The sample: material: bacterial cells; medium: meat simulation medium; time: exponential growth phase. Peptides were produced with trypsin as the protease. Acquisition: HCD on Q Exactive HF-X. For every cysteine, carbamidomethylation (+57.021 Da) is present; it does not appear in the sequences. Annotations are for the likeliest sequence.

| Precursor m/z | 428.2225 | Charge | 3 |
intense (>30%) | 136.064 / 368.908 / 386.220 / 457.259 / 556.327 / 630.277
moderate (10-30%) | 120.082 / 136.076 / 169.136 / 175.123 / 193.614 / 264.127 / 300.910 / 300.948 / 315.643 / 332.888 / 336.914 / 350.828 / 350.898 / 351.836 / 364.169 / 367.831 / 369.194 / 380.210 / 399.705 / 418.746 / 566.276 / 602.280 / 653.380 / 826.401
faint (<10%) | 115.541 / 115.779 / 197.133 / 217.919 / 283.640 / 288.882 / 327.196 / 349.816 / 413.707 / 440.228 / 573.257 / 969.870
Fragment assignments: 175.123 (y1) | 386.220 (y3) | 193.614 (y3++) | 457.259 (y4) | 556.327 (y5) | 653.380 (y6) | 327.196 (y6++) | 573.257 (b5) | 630.277 (b6) | 315.643 (b6++) | 364.169 (b7++) | 826.401 (b8) | 413.707 (b8++) | 369.194 (y3-NH3) | 440.228 (y4-NH3) | 566.276 (b6-CH4SO) | 602.280 (a6) | 169.136 (PV-CO internal) | 197.133 (PV internal)
Candidates:
#1 RPGS[Formyl]M[Oxidation]GPVAPNR (prob. 30%)
#2 [Formyl]-RPGSM[Oxidation]GPVAPNR (prob. 5%)
Positional isomers that this scan does not fully resolve.
Neutral mass: 1281.646 Da